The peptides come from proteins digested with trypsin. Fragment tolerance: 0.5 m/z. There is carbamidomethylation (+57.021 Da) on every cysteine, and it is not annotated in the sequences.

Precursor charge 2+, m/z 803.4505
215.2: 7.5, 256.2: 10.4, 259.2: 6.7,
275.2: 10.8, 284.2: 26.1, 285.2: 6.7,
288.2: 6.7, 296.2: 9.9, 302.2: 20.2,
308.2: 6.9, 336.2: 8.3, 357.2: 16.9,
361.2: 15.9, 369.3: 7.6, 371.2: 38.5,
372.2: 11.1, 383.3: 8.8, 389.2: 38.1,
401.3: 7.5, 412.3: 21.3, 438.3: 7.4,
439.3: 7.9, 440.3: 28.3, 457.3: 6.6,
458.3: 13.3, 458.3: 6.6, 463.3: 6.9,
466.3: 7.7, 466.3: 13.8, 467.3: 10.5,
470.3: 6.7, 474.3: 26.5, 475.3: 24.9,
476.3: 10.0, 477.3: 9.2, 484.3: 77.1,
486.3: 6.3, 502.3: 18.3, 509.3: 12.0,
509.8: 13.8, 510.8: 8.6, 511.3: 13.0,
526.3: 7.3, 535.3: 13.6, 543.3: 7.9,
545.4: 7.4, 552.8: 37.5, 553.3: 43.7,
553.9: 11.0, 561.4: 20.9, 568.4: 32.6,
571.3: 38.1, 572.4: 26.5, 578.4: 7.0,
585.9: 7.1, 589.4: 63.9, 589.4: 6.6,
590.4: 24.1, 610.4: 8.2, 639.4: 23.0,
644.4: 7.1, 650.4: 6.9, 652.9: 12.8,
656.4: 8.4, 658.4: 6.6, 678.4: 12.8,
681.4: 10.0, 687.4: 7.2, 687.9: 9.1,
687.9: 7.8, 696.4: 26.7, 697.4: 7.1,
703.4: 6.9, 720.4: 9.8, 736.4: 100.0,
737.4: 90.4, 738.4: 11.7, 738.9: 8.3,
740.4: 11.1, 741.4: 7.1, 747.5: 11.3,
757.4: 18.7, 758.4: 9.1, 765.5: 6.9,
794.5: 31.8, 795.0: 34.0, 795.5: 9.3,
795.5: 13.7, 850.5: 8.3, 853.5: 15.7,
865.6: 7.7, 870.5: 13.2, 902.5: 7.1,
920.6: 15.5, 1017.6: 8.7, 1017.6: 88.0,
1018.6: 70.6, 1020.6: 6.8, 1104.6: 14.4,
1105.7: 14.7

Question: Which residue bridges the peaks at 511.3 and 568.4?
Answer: It works out to 57.1, which fits glycine (G) (residue mass 57.0).

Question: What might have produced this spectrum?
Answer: LTSSLSPALPAGVHQK (0.99)

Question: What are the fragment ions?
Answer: [(215.2, "b2"), (275.2, "y2"), (284.2, "b3-H2O"), (302.2, "b3"), (361.2, "a4"), (371.2, "b4-H2O"), (372.2, "b4-H2O M+1"), (389.2, "b4"), (412.3, "y3"), (474.3, "a5"), (484.3, "b5-H2O"), (502.3, "b5"), (509.3, "y10²⁺"), (511.3, "y4"), (552.8, "y11²⁺"), (561.4, "a6"), (568.4, "y5"), (571.3, "b6-H2O"), (589.4, "b6"), (639.4, "y6"), (652.9, "y13²⁺"), (658.4, "a7"), (696.4, "y14²⁺"), (736.4, "y7"), (757.4, "b8"), (758.4, "b8 M+1"), (794.5, "precursor-H2O²⁺"), (870.5, "b9"), (920.6, "y9"), (1017.6, "y10"), (1018.6, "y10 M+1"), (1020.6, "b11-H2O"), (1104.6, "y11")]

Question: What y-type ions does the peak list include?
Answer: y2, y3, y4, y5, y6, y7, y9, y10, y11, y13 and y14.

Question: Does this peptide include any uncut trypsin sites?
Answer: It has none.

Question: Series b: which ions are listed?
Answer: b2, b3, b4, b5, b6, b8 and b9.

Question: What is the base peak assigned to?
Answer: m/z 736.4 is identified as y7, representing the last 7 residues (PAGVHQK), charge 1+.